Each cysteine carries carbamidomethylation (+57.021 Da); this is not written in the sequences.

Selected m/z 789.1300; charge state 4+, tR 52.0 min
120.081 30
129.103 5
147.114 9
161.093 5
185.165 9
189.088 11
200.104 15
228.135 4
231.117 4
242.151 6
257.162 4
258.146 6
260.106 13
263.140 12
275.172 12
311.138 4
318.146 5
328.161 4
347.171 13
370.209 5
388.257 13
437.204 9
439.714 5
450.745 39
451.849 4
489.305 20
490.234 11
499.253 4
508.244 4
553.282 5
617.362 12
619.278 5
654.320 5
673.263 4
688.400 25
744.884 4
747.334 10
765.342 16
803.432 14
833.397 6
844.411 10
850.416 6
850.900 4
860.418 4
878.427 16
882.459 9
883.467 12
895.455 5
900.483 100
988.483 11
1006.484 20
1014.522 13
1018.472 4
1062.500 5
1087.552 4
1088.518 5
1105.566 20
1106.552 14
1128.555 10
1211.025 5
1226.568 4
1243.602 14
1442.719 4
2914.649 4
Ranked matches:
* TSFTAEQLQVMQAQFAQDNNPDAQTLQK via the M+1 peak	low
* TSFTAEQLQVMQAQ[Deamidated]FAQDNNPDAQTLQK	very low
* TSFTAEQLQVMQ[Deamidated]AQFAQDNNPDAQTLQK	very low
* TSFTAEQLQVMQAQFAQ[Deamidated]DNNPDAQTLQK	very low
Protein's organism: Homo sapiens; Precursor neutral mass: 3152.491 Da (M+1 peak)
Matched peaks for the leading candidate:
m/z 120.081: immonium F
m/z 129.103: y(1)-H2O+
m/z 147.114: y(1)+
m/z 161.093: a(2)+
m/z 189.088: b(2)+
m/z 200.104: int(QA)
m/z 228.135: int(QV)
m/z 231.117: int(VM)
m/z 242.151: int(QL)
m/z 257.162: y(2)-H2O+
m/z 258.146: y(2)-NH3+
m/z 260.106: int(MQ)
m/z 275.172: y(2)+
m/z 318.146: b(3)-H2O+
m/z 328.161: int(QAQ)
m/z 347.171: int(AQF)
m/z 370.209: int(QLQ)
m/z 388.257: y(3)+
m/z 437.204: b(4)+
m/z 450.745: y(8)++
m/z 489.305: y(4)+
m/z 490.234: b(5)-H2O+
m/z 499.253: y(9)-NH3++
m/z 508.244: b(5)+
m/z 617.362: y(5)+
m/z 619.278: b(6)-H2O+
m/z 688.400: y(6)+
m/z 747.334: b(7)-H2O+
m/z 765.342: b(7)+
m/z 803.432: y(7)+
m/z 850.416: y(15)-H2O++
m/z 850.900: y(15)-NH3++
m/z 860.418: b(8)-H2O+
m/z 878.427: b(8)+
m/z 882.459: y(8)-H2O+
m/z 883.467: y(8)-NH3+
m/z 900.483: y(8)+
m/z 988.483: b(9)-H2O+
m/z 1006.484: b(9)+
m/z 1014.522: y(9)+
m/z 1087.552: b(10)-H2O+
m/z 1088.518: b(10)-NH3+
m/z 1105.566: b(10)+
m/z 1128.555: y(10)+
m/z 1226.568: y(11)-NH3+
m/z 1243.602: y(11)+

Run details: Species: Homo sapiens. Proteolysis: trypsin. The experiment used HCD for fragmentation.